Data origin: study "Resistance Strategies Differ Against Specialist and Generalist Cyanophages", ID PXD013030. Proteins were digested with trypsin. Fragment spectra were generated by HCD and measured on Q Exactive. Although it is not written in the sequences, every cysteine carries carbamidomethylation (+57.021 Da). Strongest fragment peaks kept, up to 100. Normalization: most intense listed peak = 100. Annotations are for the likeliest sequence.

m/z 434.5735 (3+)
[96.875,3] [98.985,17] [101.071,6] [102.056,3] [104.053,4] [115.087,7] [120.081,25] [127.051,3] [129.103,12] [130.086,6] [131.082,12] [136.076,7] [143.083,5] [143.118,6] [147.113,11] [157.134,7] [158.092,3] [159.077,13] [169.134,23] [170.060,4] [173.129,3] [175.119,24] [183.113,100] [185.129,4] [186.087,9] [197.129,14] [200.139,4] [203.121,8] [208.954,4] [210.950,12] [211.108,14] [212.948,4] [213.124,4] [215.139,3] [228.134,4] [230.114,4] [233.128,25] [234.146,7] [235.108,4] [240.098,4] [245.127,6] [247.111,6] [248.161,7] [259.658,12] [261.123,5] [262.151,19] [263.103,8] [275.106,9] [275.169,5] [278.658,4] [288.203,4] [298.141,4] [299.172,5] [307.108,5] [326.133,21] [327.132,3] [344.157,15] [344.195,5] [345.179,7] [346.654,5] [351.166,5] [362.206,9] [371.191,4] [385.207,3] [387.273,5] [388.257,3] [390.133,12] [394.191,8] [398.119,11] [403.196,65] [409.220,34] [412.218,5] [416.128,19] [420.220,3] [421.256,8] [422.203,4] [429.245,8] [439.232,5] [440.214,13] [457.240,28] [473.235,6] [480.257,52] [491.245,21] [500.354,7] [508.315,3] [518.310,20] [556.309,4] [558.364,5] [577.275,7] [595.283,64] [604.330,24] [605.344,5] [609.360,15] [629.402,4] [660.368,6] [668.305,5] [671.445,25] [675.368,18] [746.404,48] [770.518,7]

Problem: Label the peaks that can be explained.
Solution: 147.113 [y1+ +K] | 234.146 [y2+ +S] | 362.206 [y3+ +Q] | 491.245 [y4+ +E] | 604.330 [y5+ +L] | 675.368 [y6+ +A] | 746.404 [y7+ +A] | 159.077 [b2+ +SA] | 230.114 [b3+ +A] | 344.157 [b4+ +N] | 457.240 [b5+ +L] | 556.309 [b6+ +V] | 129.103 [y1-H2O+] | 130.086 [y1-NH3+] | 344.195 [y3-H2O+] | 345.179 [y3-NH3+] | 473.235 [y4-H2O+] | 327.132 [b4-NH3+] | 439.232 [b5-H2O+] | 440.214 [b5-NH3+] | 131.082 [a2+] | 429.245 [a5+] | 299.172 [ANL internal] | 371.191 [LEQ internal] | 385.207 [AALE internal] | 101.071 [Imm-Q] | 102.056 [Imm-E]

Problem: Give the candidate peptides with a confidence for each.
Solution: SAANLVAALEQSK
Certainty: 99%

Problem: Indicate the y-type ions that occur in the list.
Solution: y1, y2, y3, y4, y5, y6 and y7.

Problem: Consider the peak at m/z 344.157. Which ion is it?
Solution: The peak at m/z 344.157 is assigned to b4+, which represents the first 4 residues (SAAN), charge 1+.